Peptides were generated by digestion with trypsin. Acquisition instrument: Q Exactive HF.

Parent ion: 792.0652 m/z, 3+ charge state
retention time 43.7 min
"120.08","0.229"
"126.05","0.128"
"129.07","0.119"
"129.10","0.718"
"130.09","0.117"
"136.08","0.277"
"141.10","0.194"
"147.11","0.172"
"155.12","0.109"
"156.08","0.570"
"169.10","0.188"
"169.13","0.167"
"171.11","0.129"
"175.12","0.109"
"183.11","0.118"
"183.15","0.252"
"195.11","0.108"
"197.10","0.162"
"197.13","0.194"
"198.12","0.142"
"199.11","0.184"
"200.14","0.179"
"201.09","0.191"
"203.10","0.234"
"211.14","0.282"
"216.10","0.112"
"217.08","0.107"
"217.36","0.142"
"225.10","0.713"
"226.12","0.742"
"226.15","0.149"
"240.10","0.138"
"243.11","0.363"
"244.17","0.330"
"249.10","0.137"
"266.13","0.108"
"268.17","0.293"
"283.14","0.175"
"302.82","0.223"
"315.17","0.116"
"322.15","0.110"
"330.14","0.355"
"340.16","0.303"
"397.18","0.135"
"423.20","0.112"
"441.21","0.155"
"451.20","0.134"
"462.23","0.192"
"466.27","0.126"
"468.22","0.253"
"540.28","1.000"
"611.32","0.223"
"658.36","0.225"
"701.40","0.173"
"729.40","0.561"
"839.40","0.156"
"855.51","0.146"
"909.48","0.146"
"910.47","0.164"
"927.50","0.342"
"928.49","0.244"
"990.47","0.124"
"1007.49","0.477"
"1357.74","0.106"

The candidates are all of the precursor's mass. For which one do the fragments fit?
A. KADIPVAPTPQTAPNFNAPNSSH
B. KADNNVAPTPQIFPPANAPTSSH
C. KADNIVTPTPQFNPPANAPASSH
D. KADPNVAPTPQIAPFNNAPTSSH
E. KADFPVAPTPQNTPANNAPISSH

Answer: E

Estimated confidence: 99%
Identified fragments:
120.08: imm. F
141.10: internal AP-CO
156.08: y1
169.10: internal AP
169.13: internal PV-CO
171.11: internal VA
183.11: b2-NH3
183.15: internal PI-CO
197.13: internal PV
198.12: internal PQ-CO
199.11: internal PT
200.14: b2
211.14: internal PI
216.10: internal NT
225.10: y2-H2O
226.12: internal PQ
243.11: y2
268.17: internal PVA
283.14: internal PAN
315.17: b3
330.14: y3
340.16: internal PQN
397.18: internal PANN
462.23: b4
468.22: internal PANNA
540.28: y5
611.32: y6
658.36: b6
701.40: a7
729.40: b7
839.40: y8
909.48: b9-H2O
910.47: b9-NH3
927.50: b9
990.47: y10-NH3
1007.49: y10